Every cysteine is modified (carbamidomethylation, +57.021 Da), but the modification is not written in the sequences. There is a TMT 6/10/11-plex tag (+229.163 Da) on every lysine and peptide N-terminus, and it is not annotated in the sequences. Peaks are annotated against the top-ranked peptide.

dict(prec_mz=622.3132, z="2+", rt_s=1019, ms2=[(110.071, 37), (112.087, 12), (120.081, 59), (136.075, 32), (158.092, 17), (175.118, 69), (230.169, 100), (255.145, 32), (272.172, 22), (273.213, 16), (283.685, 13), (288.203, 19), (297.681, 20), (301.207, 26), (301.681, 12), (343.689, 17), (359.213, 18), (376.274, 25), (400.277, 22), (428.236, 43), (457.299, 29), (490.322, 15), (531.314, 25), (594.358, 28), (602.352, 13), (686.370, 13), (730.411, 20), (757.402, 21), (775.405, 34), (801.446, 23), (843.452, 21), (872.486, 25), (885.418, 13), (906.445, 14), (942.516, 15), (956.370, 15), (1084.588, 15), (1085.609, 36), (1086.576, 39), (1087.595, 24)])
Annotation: imm. R-NH3 at 112.087; imm. Y at 136.075; y1-NH3 at 158.092; y1 at 175.118; whole tag at 230.169; b1 at 359.213; b2-H2O at 428.236; b5-H2O at 757.402; b5 at 775.405; y7 at 885.418; b6 at 906.445
Assignment: ESLSEMYR
Confidence in the match: near certain, 98%
PTMs: only the fixed ones | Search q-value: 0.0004 | Protein's organism: Gallus gallus | Precursor neutral mass: 1242.612 Da

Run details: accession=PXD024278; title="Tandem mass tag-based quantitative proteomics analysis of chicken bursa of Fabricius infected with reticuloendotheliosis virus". Organism of origin: Gallus gallus. Sample details: strain: specific-pathogen-free chicken; material: bursa of Fabricius; fraction: 5. Digested with trypsin. The instrument was Q Exactive Plus, and the fragmentation method was HCD.